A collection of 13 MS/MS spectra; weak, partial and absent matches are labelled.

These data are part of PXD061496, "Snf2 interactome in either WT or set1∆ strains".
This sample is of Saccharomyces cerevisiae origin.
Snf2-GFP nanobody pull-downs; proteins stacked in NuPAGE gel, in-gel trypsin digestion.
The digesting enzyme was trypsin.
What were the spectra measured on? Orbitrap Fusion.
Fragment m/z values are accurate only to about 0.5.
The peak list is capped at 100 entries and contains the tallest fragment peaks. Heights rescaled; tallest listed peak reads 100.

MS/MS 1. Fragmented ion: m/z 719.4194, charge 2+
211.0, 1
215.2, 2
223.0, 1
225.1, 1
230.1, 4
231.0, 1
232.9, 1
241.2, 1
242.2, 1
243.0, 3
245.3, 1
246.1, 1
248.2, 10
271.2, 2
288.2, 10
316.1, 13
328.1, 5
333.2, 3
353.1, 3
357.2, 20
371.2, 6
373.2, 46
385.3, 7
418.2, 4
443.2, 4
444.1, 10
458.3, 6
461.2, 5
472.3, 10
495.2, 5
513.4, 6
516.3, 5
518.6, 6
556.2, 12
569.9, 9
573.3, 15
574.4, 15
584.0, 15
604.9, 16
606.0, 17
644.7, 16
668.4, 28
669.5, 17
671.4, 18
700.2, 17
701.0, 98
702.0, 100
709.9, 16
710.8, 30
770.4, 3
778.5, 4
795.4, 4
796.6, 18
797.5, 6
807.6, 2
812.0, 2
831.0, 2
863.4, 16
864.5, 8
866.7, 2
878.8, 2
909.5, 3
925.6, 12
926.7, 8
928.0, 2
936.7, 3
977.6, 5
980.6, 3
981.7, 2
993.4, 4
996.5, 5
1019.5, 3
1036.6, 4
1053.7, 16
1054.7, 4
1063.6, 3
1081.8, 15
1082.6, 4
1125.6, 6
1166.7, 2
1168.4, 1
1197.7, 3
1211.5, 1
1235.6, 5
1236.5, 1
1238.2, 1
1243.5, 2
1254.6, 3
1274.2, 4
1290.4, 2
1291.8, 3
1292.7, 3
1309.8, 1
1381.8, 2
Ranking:
  AAELQEKPLTPLK | 99%
Identified fragments:
  357.2 y3
  385.3 b4
  458.3 y4
  513.4 b5
  584.0 y10++
  668.4 y6
  710.8 precursor-H2O++
  770.4 b7
  778.5 y7-H2O
  796.6 y7
  797.5 y7 iso1
  925.6 y8
  926.7 y8 iso1
  980.6 b9
  1036.6 y9-NH3
  1053.7 y9
  1054.7 y9 iso1
  1063.6 b10-H2O
  1081.8 b10
  1082.6 b10 iso1
  1166.7 y10
  1291.8 b12
  1292.7 b12 iso1

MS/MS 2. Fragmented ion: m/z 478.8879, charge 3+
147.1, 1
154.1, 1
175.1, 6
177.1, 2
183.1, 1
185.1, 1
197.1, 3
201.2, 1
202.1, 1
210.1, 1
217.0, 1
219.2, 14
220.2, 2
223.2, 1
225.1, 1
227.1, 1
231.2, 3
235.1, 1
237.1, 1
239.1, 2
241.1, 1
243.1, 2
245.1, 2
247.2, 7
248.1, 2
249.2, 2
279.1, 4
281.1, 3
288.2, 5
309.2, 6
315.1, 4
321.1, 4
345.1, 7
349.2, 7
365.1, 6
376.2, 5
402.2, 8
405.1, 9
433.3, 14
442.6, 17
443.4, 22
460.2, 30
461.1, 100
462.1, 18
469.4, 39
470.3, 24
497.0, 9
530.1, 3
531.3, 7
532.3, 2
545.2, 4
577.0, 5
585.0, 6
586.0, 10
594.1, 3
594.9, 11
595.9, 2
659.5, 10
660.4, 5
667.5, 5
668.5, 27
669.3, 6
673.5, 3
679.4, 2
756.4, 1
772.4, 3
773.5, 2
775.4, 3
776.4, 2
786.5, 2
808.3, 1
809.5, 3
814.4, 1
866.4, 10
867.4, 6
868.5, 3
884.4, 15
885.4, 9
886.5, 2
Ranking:
  DEGNETYQGHRK selected as M+1 | 30%
Identified fragments:
  405.1 b7++
  460.2 b8-H2O++
  469.4 b8++
  545.2 b5
  809.5 b7

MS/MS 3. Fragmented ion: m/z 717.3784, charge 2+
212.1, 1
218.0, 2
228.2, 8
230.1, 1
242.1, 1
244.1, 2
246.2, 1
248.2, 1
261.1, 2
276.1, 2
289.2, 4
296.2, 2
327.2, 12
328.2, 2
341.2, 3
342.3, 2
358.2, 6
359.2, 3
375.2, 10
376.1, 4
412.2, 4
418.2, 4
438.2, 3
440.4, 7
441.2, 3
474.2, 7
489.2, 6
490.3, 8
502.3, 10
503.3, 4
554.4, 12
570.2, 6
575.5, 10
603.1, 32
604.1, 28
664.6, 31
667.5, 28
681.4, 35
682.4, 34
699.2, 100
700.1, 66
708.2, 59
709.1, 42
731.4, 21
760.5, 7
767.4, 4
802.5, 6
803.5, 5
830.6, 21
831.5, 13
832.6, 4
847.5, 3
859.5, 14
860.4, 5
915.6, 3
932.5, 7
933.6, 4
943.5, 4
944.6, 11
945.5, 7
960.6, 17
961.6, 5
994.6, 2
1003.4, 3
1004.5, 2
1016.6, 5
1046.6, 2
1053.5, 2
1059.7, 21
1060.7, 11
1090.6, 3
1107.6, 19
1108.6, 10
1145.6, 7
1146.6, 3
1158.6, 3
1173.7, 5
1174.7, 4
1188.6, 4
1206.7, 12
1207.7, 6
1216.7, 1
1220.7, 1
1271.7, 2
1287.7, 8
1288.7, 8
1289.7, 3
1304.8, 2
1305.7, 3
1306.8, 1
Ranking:
  [Carbamidomethyl]-RLLNLYNDNNK | 85%
Identified fragments:
  261.1 y2
  327.2 b2
  358.2 y3-NH3
  375.2 y3
  376.1 y3 iso1
  440.4 b3
  441.2 b3 iso1
  490.3 y4
  554.4 b4
  667.5 b5
  708.2 precursor-H2O++
  767.4 y6
  830.6 b6
  831.5 b6 iso1
  944.6 b7
  945.5 b7 iso1
  994.6 y8
  1059.7 b8
  1060.7 b8 iso1
  1090.6 y9-NH3
  1107.6 y9
  1108.6 y9 iso1
  1145.6 a9
  1173.7 b9
  1174.7 b9 iso1
  1287.7 b10
  1288.7 b10 iso1

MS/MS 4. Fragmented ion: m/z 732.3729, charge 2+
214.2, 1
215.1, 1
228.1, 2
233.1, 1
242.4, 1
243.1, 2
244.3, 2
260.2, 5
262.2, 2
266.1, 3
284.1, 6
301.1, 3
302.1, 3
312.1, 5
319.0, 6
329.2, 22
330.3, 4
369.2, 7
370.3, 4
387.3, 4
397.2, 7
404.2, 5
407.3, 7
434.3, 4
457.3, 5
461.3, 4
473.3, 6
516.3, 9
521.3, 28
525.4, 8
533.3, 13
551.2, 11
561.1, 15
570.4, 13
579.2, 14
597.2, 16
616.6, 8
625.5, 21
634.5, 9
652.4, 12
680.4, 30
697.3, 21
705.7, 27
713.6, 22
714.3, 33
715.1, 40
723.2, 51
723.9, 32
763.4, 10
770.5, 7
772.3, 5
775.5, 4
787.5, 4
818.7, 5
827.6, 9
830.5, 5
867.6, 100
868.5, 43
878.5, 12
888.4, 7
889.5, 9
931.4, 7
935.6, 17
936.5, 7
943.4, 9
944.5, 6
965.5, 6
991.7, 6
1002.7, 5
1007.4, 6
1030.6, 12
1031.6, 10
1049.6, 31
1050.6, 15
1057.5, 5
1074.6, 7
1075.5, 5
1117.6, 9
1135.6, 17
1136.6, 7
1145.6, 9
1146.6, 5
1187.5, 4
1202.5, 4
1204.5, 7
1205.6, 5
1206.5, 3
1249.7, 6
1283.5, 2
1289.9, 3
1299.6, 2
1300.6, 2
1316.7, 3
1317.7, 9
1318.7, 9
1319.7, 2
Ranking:
  VDSLND[Carbamidomethyl]EINFLK | 70%
Identified fragments:
  260.2 y2
  284.1 b3-H2O
  387.3 a4
  397.2 b4-H2O
  407.3 y3
  521.3 y4
  525.4 y8++
  616.6 y10-H2O++ or y5-H2O
  625.5 y10++
  634.5 y5
  723.2 precursor-H2O++
  763.4 y6
  830.5 b7
  935.6 y7
  936.5 y7 iso1
  943.4 b8
  944.5 b8 iso1
  1049.6 y8
  1050.6 y8 iso1
  1057.5 b9
  1145.6 y9-NH3
  1146.6 y9-NH3 iso1
  1187.5 b10-NH3
  1204.5 b10
  1205.6 b10 iso1
  1249.7 y10
  1299.6 b11-H2O
  1317.7 b11
  1318.7 b11 iso1

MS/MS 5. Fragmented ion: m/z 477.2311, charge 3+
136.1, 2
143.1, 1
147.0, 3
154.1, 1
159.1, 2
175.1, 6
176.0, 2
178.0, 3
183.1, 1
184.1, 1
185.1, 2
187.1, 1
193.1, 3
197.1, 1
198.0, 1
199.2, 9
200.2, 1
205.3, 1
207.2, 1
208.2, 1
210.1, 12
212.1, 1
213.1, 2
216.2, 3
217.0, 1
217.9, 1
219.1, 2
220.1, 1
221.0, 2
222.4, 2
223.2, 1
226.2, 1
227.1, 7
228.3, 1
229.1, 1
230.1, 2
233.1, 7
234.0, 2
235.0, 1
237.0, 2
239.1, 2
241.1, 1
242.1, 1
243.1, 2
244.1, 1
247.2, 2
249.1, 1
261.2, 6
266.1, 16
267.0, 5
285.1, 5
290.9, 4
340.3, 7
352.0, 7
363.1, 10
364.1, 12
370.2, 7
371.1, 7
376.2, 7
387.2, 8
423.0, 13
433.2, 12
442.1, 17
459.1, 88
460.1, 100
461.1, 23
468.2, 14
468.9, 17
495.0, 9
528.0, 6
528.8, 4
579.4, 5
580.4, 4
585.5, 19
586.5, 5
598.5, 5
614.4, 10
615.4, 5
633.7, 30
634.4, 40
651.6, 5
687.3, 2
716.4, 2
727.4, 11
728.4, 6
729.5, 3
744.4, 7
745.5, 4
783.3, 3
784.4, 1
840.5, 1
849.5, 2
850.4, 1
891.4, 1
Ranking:
  YPDYFPE[Carbamidomethyl]WKK | 70%
Identified fragments:
  147.0 y1
  159.1 immonium W
  233.1 a2
  261.2 b2
  376.2 b3
  423.0 y9+++
  528.0 y7++
  585.5 y8++
  727.4 y5-NH3
  728.4 y5-NH3 iso1
  744.4 y5
  745.5 y5 iso1
  783.3 b6
  784.4 b6 iso1

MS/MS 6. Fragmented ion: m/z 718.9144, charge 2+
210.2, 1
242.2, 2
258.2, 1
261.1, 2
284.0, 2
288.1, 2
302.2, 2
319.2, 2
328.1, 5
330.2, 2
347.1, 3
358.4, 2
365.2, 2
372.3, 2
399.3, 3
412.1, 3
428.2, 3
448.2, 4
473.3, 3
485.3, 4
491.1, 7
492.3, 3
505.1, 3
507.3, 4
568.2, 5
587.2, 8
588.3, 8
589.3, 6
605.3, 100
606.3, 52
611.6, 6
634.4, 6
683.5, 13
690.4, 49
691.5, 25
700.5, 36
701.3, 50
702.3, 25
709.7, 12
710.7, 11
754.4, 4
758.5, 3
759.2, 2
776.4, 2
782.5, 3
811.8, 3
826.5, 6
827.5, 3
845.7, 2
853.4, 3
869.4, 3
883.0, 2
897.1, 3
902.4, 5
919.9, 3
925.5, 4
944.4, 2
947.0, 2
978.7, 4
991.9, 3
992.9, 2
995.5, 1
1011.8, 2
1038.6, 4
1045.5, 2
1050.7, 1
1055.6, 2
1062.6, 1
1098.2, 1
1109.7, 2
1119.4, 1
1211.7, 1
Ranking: unidentified

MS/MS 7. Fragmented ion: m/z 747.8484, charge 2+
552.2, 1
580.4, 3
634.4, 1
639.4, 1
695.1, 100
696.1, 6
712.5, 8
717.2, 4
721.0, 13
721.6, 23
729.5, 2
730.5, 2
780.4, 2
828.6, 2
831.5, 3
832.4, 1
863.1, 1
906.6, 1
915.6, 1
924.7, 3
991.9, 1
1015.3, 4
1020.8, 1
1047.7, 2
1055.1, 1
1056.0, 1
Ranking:
  GYDPFSIYGFSNK | 75%
Identified fragments: nothing assigned

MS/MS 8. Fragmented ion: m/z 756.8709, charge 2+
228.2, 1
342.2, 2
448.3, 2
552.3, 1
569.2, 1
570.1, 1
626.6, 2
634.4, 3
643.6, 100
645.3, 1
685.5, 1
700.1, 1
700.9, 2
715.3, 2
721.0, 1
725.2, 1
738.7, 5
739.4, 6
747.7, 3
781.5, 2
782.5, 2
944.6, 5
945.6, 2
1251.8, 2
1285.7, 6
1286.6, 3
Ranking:
  LNPN[Deamidated]EYFSVTTAR | 90%
Identified fragments:
  448.3 y4
  552.3 b5-NH3
  634.4 y6
  643.6 y11++
  715.3 b6-NH3
  781.5 y7
  944.6 y8
  945.6 y8 iso1
  1285.7 y11
  1286.6 y11 iso1

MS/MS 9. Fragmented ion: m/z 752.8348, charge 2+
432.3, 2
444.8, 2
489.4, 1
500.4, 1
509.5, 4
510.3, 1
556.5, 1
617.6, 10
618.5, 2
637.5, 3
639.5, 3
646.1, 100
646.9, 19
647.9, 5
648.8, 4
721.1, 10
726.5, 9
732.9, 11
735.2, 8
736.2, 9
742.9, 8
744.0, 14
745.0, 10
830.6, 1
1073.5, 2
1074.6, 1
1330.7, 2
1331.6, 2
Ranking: no reliable match

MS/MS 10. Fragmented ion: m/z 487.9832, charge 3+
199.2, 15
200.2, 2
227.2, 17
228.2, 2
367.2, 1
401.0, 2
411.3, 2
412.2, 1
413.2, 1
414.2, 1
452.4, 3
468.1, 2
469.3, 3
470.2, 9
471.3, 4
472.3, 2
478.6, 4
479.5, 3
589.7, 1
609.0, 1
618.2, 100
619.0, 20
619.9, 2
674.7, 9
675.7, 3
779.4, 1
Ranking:
  LILQQLVKYSKK selected as M+1 | 30%
Identified fragments:
  199.2 a2
  227.2 b2
  468.1 b4
  469.3 b8++
  618.2 y10++
  674.7 y11++

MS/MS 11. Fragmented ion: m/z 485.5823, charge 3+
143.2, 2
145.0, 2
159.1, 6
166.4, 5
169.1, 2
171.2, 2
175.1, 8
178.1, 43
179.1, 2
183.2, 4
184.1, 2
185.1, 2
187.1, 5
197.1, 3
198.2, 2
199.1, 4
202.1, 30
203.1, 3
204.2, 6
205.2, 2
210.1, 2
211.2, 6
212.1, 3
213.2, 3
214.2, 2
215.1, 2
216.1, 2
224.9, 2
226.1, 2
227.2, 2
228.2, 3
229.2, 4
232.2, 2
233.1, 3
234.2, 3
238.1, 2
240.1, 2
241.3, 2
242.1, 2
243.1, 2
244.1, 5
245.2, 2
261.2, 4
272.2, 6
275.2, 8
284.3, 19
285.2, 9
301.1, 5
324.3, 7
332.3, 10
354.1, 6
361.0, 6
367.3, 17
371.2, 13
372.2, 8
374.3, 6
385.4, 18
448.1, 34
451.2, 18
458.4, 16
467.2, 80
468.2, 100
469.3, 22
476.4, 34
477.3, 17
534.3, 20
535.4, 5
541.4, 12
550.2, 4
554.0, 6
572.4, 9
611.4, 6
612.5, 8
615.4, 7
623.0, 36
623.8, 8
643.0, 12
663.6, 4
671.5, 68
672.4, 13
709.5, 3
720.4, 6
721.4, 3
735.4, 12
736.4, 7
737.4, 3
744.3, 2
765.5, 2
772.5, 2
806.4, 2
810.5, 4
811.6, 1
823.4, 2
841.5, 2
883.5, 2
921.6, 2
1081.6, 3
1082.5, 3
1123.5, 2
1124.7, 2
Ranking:
  LPYPTYWSD[Carbamidomethyl]KK | 35%
  LPYPTYWSDK[Carbamidomethyl]K | 25%
  LPYPTYWSDKK[Carbamidomethyl] | 10%
Identified fragments (first sequence):
  159.1 immonium W
  183.2 a2
  211.2 b2
  275.2 y2
  361.0 y5++
  374.3 b3
  448.1 y10+++
  534.3 y4
  535.4 y4 iso1
  541.4 y8++
  572.4 b5
  623.0 y9++
  671.5 y10++
  720.4 y5
  721.4 y5 iso1
  735.4 b6
  736.4 b6 iso1
  883.5 y6
  921.6 b7
  1081.6 y8
  1082.5 y8 iso1

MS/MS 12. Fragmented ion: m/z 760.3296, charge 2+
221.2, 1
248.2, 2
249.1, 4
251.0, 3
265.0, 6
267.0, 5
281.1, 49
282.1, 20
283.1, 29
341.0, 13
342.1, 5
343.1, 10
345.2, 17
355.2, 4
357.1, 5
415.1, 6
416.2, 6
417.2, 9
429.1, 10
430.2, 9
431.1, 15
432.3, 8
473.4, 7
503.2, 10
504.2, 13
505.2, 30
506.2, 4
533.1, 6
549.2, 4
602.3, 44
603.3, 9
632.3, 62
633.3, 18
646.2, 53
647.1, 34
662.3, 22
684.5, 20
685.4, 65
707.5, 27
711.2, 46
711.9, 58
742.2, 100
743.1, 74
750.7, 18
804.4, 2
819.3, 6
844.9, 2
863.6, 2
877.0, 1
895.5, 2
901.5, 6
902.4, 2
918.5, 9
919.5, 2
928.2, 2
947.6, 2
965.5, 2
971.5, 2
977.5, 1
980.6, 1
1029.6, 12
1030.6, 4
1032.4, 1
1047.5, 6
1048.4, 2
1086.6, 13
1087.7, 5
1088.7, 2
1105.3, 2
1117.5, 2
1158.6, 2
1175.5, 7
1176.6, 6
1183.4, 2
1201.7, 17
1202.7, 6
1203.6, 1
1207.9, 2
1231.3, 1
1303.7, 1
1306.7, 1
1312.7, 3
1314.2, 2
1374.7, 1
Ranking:
  [Carbamidomethyl]-C[Carbamidomethyl]TDGPC[Carbamidomethyl]AVEQPTK | 15%
  C[Carbamidomethyl]TD[Carbamidomethyl]GPC[Carbamidomethyl]AVEQPTK | 15%
Identified fragments (first sequence):
  248.2 y2
  345.2 y3
  416.2 b3-H2O
  417.2 b3-NH3
  473.4 y4
  602.3 y5
  603.3 y5 iso1
  684.5 y6-NH3
  819.3 b7
  918.5 b8
  919.5 b8 iso1
  1029.6 y9
  1030.6 y9 iso1
  1047.5 b9
  1048.4 b9 iso1
  1086.6 y10
  1087.7 y10 iso1
  1175.5 b10
  1176.6 b10 iso1
  1201.7 y11
  1202.7 y11 iso1

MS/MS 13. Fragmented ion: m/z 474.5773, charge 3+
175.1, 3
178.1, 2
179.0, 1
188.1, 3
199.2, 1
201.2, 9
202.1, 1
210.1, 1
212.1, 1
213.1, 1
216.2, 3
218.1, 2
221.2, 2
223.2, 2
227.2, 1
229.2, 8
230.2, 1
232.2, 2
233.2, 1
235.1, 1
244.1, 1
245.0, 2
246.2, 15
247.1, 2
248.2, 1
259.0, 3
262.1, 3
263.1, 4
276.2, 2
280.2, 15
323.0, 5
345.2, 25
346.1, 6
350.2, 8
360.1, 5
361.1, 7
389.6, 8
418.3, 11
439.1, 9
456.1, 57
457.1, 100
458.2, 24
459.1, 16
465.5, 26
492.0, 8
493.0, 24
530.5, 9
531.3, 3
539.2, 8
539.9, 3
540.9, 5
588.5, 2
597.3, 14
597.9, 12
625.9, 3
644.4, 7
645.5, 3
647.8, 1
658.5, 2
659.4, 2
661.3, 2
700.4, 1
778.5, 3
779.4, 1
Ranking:
  TGSFRNNQRNAR selected as M+1 | 40%
Identified fragments:
  175.1 y1
  218.1 a3
  229.2 y2-NH3
  246.2 y2 or b3
  360.1 y3
  644.4 y5
  645.5 y5 iso1